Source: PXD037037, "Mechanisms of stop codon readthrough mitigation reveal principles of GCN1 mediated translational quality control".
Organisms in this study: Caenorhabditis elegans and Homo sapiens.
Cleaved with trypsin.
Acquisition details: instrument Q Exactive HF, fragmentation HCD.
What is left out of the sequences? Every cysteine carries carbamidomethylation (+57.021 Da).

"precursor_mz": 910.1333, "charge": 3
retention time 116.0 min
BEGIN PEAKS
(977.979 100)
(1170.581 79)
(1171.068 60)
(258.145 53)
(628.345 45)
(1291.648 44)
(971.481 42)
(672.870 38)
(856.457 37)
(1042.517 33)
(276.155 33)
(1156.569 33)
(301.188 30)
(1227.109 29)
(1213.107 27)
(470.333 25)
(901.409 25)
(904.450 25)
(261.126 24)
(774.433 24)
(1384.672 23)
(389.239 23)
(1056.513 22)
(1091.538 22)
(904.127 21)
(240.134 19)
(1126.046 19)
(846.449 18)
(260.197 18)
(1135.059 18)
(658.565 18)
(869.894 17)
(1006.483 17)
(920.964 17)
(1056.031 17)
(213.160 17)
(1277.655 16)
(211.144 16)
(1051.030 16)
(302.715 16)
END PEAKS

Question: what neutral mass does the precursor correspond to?
Neutral mass: 2727.378 Da; formula: (m/z − 1.00728) × 3.

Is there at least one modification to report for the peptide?
Yes. Reportable: deamidation on N18.

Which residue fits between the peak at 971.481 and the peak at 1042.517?
gap=71.036; residue=alanine (A); residue mass=71.037

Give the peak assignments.
276.155 -> y2; 389.239 -> y3; 774.433 -> y8; 672.870 -> y13++; 1051.030 -> y20++; 628.345 -> b6; 856.457 -> b8; 971.481 -> b9; 1042.517 -> b10; 1170.581 -> b11; 1384.672 -> b13; 977.979 -> b18++; 1006.483 -> b19++; 1056.031 -> b20++; 1091.538 -> b21++; 1135.059 -> b22++; 1227.109 -> b24++; 1291.648 -> b25++; 258.145 -> y2-H2O; 1126.046 -> b22-H2O++; 904.127 -> parent-H2O+++; 904.450 -> parent-NH3+++; 213.160 -> int LV

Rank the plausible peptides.
1) SRLVGDLDDAQVDVERAN(deam)GVASALEK (high)